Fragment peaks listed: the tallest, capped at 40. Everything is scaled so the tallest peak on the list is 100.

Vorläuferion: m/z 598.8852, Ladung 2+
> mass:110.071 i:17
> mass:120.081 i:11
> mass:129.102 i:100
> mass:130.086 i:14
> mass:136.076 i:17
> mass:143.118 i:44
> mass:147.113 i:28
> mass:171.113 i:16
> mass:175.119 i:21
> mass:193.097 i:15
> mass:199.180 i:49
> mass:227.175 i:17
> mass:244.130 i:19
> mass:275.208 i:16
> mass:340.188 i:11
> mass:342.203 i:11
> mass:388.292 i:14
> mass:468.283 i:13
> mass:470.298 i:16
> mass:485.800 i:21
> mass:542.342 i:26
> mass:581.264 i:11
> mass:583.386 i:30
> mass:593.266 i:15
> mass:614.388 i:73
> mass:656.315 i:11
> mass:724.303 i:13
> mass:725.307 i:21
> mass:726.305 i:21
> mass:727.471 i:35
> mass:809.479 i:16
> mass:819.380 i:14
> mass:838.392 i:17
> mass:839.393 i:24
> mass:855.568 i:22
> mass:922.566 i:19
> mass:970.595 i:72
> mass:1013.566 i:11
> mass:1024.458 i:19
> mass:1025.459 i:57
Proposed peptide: LLDKLPEIKK
Certainty: 0.99
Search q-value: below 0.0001
Measured neutral mass: 1195.756 Da
Order not fixed by the main ion series: P6-E7
Annotated peaks: y1-H2O (129.102) | y5 (614.388) | y8 (970.595) | a2 (199.180) | y6 (727.471) | b5 (583.386) | y1 (147.113) | y9^2+ (542.342) | y7 (855.568) | y8^2+ (485.800) | int DK (244.130) | b8 (922.566) | b2 (227.175) | y2 (275.208) | b4 (470.298) | b7 (809.479) | y3 (388.292) | y1-NH3 (130.086) | int KLPE (468.283) | int LPE (340.188) | b3 (342.203)

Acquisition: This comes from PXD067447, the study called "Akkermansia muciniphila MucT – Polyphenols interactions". The sample comes from Akkermansia muciniphila ATCC BAA-835. Experimental condition: strain: MucT (ATCC BAA-835); material: cells; medium: basal medium; treatment: vehicle control; time: 21 h. Peptides were generated by digestion with trypsin. Fragmentation by HCD; spectra measured on Orbitrap Exploris 480.